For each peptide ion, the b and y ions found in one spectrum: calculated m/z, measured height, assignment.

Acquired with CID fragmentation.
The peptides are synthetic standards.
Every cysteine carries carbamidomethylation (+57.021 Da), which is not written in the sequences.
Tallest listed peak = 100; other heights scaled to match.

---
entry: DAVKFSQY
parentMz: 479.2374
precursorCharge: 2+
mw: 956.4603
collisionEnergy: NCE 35
peak_mz: [182.081, 187.071, 286.140, 310.140, 386.205, 388.701, 397.172, 414.235, 421.724, 544.240, 561.303, 648.335, 672.335, 771.404, 776.394]
abundance: [51, 31, 34, 6, 7, 8, 5, 9, 1, 25, 6, 12, 70, 45, 100]
ann: ["y1", "b2", "b3", "y2", "y6^2+", "b7^2+", "y3", "b4", "y7^2+", "y4", "b5", "b6", "y5", "y6", "b7"]

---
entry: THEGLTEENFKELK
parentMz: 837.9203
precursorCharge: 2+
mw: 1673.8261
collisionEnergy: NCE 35
peak_mz: [239.114, 260.197, 368.156, 389.239, 425.178, 449.201, 517.334, 518.769, 538.262, 569.293, 579.757, 625.835, 639.310, 643.804, 654.346, 664.403, 708.326, 718.867, 764.868, 768.352, 778.446, 787.396, 897.395, 907.488, 1011.438, 1036.531, 1137.579, 1158.506, 1250.663, 1286.601, 1307.684, 1415.644, 1436.727, 1528.728]
abundance: [14, 9, 41, 13, 11, 1, 12, 5, 40, 2, 2, 1, 15, 7, 2, 13, 41, 47, 82, 25, 38, 48, 26, 37, 16, 41, 100, 36, 14, 26, 96, 21, 98, 13]
ann: ["b2", "y2", "b3", "y3", "b4", "b8^2+", "y4", "y8^2+", "b5", "y9^2+", "b10^2+", "y10^2+", "b6", "b11^2+", "y11^2+", "y5", "b12^2+", "y12^2+", "b13^2+", "b7", "y6", "y13^2+", "b8", "y7", "b9", "y8", "y9", "b10", "y10", "b11", "y11", "b12", "y12", "b13"]

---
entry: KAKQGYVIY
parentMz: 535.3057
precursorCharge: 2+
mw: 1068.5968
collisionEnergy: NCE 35
peak_mz: [182.081, 200.139, 295.165, 328.234, 338.692, 388.227, 394.234, 435.740, 444.769, 456.293, 471.258, 513.314, 676.378, 742.377, 775.446, 870.472, 888.530, 941.509]
abundance: [17, 2, 17, 3, 5, 9, 1, 9, 100, 4, 11, 4, 11, 2, 34, 6, 22, 7]
ann: ["y1", "b2", "y2", "b3", "b6^2+", "b7^2+", "y3", "y7^2+", "b8^2+", "b4", "y8^2+", "b5", "b6", "y6", "b7", "y7", "b8", "y8"]

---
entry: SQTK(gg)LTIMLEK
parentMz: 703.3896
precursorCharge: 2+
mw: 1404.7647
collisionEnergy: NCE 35
peak_mz: [216.098, 276.155, 317.146, 389.239, 443.753, 520.280, 545.320, 559.283, 565.816, 595.844, 630.337, 633.364, 659.874, 672.367, 734.412, 773.415, 847.496, 886.499, 1017.540, 1089.634, 1130.624, 1190.681, 1259.666]
abundance: [6, 7, 5, 12, 3, 42, 4, 11, 1, 100, 2, 25, 2, 24, 48, 8, 55, 16, 12, 28, 13, 37, 12]
ann: ["b2", "y2", "b3", "y3", "b7^2+", "y4", "y8^2+", "b4", "b9^2+", "y9^2+", "b10^2+", "y5", "y10^2+", "b5", "y6", "b6", "y7", "b7", "b8", "y8", "b9", "y9", "b10"]

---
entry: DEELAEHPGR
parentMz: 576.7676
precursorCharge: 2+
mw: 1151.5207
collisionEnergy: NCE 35
peak_mz: [175.119, 232.140, 245.077, 298.151, 329.193, 333.670, 374.119, 390.212, 412.675, 454.733, 461.201, 466.252, 487.203, 489.712, 519.254, 558.241, 595.295, 666.332, 687.283, 779.416, 824.342, 908.458, 921.395, 978.416]
abundance: [8, 3, 26, 2, 79, 4, 53, 20, 2, 28, 2, 83, 23, 2, 35, 34, 55, 100, 15, 43, 60, 15, 2, 5]
ann: ["y1", "y2", "b2", "y5^2+", "y3", "y6^2+", "b3", "y7^2+", "b7^2+", "y8^2+", "b8^2+", "y4", "b4", "b9^2+", "y9^2+", "b5", "y5", "y6", "b6", "y7", "b7", "y8", "b8", "b9"]

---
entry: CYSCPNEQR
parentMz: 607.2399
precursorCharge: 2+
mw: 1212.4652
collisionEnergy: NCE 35
peak_mz: [303.178, 324.101, 411.133, 432.220, 445.693, 527.225, 546.263, 571.164, 643.316, 668.217, 782.260, 803.346, 890.378, 911.302, 1039.361, 1053.442]
abundance: [13, 38, 28, 7, 6, 4, 4, 23, 92, 1, 4, 40, 100, 4, 4, 2]
ann: ["y2", "b2", "b3", "y3", "y7^2+", "y8^2+", "y4", "b4", "y5", "b5", "b6", "y6", "y7", "b7", "b8", "y8"]

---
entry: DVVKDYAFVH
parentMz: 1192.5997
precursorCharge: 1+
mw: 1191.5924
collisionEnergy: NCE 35
peak_mz: [442.266, 473.251, 557.293, 636.314, 720.356, 751.341, 791.393, 879.436, 938.462, 978.504, 1037.530, 1077.573]
abundance: [2, 2, 8, 13, 5, 9, 10, 6, 21, 4, 100, 10]
ann: ["b4", "y4", "b5", "y5", "b6", "y6", "b7", "y7", "b8", "y8", "b9", "y9"]

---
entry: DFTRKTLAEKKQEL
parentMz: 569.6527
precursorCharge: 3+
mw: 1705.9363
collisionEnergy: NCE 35
peak_mz: [261.145, 263.103, 323.200, 364.150, 375.201, 387.721, 389.203, 423.240, 431.743, 467.261, 479.782, 517.298, 520.251, 530.306, 531.783, 594.353, 595.830, 645.393, 648.346, 659.878, 672.404, 722.928, 723.907, 749.394, 774.436, 788.428, 796.462, 845.473, 862.478, 933.515, 958.557, 1062.558]
abundance: [1, 3, 3, 1, 7, 1, 2, 13, 5, 3, 8, 15, 48, 10, 100, 2, 15, 14, 24, 20, 4, 20, 22, 3, 13, 8, 1, 15, 4, 3, 3, 4]
ann: ["y2", "b2", "y5^2+", "b3", "b6^2+", "y6^2+", "y3", "y7^2+", "b7^2+", "b8^2+", "y8^2+", "y4", "b4", "y9^2+", "b9^2+", "y10^2+", "b10^2+", "y5", "b5", "b11^2+", "y11^2+", "y12^2+", "b12^2+", "b6", "y6", "b13^2+", "y13^2+", "y7", "b7", "b8", "y8", "b9"]

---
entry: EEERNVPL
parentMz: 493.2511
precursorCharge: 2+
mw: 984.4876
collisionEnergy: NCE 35
peak_mz: [229.155, 259.092, 328.223, 364.208, 379.177, 427.704, 727.410, 757.348]
abundance: [100, 1, 1, 14, 1, 8, 4, 60]
ann: ["y2", "b2", "y3", "y6^2+", "b6^2+", "b7^2+", "y6", "b6"]

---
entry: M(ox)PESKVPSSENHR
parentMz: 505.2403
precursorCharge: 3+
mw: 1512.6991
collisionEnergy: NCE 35
peak_mz: [175.119, 245.095, 312.178, 321.651, 344.670, 374.138, 393.197, 413.694, 426.221, 436.713, 463.228, 480.229, 527.275, 544.750, 555.263, 570.791, 589.265, 635.313, 642.295, 670.301, 683.839, 688.333, 729.327, 826.380]
abundance: [5, 8, 5, 5, 3, 5, 3, 100, 16, 5, 68, 11, 8, 3, 8, 24, 5, 46, 14, 19, 73, 16, 8, 30]
ann: ["y1", "b2", "y2", "y5^2+", "b6^2+", "b3", "b7^2+", "y7^2+", "y3", "b8^2+", "y8^2+", "b9^2+", "y9^2+", "b10^2+", "y4", "y10^2+", "b5", "y11^2+", "y5", "b12^2+", "y12^2+", "b6", "y6", "y7"]